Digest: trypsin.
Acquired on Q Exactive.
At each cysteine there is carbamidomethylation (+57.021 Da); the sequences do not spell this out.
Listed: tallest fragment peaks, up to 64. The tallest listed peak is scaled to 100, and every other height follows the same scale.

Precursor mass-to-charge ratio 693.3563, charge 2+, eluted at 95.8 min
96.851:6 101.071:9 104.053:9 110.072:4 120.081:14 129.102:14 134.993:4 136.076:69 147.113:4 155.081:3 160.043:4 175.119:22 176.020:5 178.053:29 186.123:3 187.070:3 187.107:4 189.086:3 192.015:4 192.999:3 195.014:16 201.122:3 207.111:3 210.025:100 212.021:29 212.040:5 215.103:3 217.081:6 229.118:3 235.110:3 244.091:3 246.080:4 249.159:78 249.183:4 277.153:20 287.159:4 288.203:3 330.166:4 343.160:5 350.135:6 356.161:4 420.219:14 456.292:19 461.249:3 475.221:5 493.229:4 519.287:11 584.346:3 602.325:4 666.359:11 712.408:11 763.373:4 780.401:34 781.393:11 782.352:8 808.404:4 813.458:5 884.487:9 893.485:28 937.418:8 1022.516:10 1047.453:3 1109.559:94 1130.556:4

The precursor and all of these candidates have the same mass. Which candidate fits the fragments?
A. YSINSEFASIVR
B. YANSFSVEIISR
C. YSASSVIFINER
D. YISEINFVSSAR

The answer is YISEINFVSSAR, option D.

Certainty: very high
Fragment matches: 1109.559 (y10) | 249.159 (a2) | 136.076 (imm Y) | 780.401 (y7) | 893.485 (y8) | 175.119 (y1) | 277.153 (b2) | 420.219 (y4) | 120.081 (imm F) | 666.359 (y6) | 519.287 (y5) | 1022.516 (y9) | 217.081 (int SE) | 475.221 (b4-H2O) | 493.229 (b4) | 330.166 (int ISE) | 763.373 (y7-NH3) | 187.107 (int VS) | 201.122 (int IS) | 189.086 (int SE-CO)